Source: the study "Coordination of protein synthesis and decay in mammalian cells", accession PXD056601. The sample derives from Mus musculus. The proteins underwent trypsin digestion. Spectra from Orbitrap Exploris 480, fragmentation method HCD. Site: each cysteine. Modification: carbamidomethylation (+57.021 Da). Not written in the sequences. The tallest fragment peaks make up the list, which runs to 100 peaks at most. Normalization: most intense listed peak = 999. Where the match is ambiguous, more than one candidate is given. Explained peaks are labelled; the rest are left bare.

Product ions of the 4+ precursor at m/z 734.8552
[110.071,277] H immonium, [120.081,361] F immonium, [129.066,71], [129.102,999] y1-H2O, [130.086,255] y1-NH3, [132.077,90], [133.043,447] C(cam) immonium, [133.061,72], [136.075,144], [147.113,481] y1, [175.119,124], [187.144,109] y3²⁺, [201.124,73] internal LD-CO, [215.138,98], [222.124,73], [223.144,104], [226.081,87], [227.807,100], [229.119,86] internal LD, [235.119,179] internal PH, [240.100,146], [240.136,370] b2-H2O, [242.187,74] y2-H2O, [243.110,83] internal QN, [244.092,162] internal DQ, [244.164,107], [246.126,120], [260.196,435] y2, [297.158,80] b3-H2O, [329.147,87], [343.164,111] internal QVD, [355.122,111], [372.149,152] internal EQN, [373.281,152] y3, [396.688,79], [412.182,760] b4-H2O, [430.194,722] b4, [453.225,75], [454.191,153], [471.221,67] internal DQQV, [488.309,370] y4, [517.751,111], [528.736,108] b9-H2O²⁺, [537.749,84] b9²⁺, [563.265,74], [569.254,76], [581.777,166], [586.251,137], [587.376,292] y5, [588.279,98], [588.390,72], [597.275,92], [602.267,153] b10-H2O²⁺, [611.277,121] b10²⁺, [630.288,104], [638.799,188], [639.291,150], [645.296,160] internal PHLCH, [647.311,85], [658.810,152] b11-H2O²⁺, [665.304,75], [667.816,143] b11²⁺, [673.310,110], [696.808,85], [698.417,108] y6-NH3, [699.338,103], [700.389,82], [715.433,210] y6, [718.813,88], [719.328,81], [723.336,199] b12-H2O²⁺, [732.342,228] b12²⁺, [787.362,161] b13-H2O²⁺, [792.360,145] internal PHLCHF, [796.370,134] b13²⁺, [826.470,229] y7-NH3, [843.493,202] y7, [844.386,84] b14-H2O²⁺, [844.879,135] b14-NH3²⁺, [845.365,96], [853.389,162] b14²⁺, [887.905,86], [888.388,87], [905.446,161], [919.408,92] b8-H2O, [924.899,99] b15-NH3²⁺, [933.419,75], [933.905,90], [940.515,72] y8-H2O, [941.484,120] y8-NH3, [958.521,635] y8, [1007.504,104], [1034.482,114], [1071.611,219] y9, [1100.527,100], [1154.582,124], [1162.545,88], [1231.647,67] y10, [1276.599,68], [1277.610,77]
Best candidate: EKGDPHLCHFLEQNCLDQQVDILK
Confidence: confident
Calculated mass: 2935.3957 Da | Precursor mass error: -1.4 ppm | Matched intensity: 69% | Neutral mass: 2935.392 Da | Order not shown by the fragments: E1-D4, P5-H9